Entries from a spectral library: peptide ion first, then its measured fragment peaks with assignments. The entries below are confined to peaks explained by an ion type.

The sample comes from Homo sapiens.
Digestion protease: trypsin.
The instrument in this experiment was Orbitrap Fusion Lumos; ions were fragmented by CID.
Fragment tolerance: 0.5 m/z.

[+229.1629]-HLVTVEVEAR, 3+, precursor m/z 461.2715
455.04|999 "b6++", 603.38|968 "y5+", 579.42|590 "b3+", 803.44|572 "y7+"
381.27|507 "b5-H2O++", 474.30|494 "y4+", 340.74|462 "b4++", 290.24|430 "b3++"
402.25|392 "y7++", 480.35|368 "b2+", 702.42|269 "y6+", 367.26|229 "b1+"
375.28|208 "y3+", 680.48|201 "b4+", 504.40|166 "b7++", 390.31|161 "b5++"
246.18|156 "y2+", 568.86|142 "b8++", 351.76|141 "y6++", 662.49|80 "b4-H2O+"
779.51|61 "b5+", 240.75|50 "b2++", 585.33|49 "y5-H2O+", 229.13|45 "y2-NH3+"
804.44|40 "y7+ isotope", 451.71|35 "y8++", 908.65|32 "b6+", 703.45|26 "y6+ isotope"
785.42|23 "y7-H2O+"
ID confidence: confident

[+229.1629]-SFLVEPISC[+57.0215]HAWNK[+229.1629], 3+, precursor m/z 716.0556
676.50|999 "y3+ or b4+", 747.49|541 "y4+", 805.55|539 "b5+", 490.34|418 "y2+"
700.78|410 "b10++", 748.48|286 "y4+ isotope", 829.31|277 "b12++", 671.34|260 "y9++"
735.87|225 "y10++ or b11++", 566.60|193 "y7++", 376.32|171 "y1+", 1015.73|166 "b7+"
1262.77|118 "b9+", 884.58|117 "y5+", 577.41|116 "b3+", 491.29|97 "y2+ isotope"
1131.60|89 "y7+", 473.44|78 "y2-NH3+", 631.97|71 "b9++"
ID confidence: confident